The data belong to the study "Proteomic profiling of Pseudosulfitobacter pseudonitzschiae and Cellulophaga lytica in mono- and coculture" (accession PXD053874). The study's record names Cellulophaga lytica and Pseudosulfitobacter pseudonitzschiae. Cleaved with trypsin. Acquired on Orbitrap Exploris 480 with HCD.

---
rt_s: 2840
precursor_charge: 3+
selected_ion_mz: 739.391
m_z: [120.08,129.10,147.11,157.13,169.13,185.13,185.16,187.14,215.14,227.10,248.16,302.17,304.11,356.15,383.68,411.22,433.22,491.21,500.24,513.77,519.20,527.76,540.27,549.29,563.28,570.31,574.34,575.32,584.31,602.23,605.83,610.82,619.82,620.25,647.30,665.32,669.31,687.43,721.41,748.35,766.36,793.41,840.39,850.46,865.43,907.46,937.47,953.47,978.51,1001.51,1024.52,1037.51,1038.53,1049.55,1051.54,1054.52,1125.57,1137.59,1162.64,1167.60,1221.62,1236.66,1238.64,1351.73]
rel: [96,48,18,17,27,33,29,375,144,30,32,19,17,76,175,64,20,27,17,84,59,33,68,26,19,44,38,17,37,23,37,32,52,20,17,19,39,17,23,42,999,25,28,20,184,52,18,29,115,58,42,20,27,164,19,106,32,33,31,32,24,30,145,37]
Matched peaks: 147.11: y1, 248.16: y2, 411.22: y3, 540.27: y4, 669.31: y5, 766.36: y6, 383.68: y6²⁺, 865.43: y7, 433.22: y7²⁺, 978.51: y8, 1049.55: y9, 1162.64: y10, 1001.51: y17²⁺, 215.14: b2, 302.17: b3, 665.32: b6, 793.41: b7, 907.46: b8, 1054.52: b9, 527.76: b9²⁺, 1167.60: b10, 584.31: b10²⁺, 1238.64: b11, 619.82: b11²⁺, 1351.73: b12, 129.10: y1-H2O, 748.35: y6-H2O, 500.24: b5-H2O, 647.30: b6-H2O, 1221.62: b11-NH3, 610.82: b11-H2O²⁺, 187.14: a2, 157.13: int. LA-CO, 185.13: int. LA, 227.10: int. PE, 304.11: int. SSE, 356.15: int. PEE, 120.08: F immonium
Proposed sequence: TLSSEFKNFLALVPEEYTK (prob. 99%)
Modifications: none
Elemental formula: C103H158N22O32
Protein match: Putative outer membrane protein (Celly_1932, F0RD54)
Stretches of unproven order: T1-L2, S4-F6